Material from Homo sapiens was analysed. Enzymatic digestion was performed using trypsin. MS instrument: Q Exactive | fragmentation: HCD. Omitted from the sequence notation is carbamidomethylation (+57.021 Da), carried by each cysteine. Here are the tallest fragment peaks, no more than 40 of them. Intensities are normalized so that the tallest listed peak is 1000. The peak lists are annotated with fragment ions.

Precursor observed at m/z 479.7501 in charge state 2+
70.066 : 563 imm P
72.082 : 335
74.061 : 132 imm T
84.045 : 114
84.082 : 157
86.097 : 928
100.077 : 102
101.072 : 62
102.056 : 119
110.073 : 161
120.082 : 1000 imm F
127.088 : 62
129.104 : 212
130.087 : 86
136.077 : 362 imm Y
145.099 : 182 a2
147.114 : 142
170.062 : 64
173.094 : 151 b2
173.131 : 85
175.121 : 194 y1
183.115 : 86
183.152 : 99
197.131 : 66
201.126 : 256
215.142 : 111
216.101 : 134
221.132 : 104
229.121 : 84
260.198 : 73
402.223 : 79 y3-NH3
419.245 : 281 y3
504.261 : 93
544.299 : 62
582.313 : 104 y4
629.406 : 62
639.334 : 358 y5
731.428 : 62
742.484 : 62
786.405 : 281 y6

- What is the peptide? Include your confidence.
  ATFGYPFR
Confidence in the match: 99%

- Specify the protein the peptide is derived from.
  Synaptophysin-like protein 1 (SYPL1, Q16563), residues 76 to 83.

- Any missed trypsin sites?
  Zero missed sites.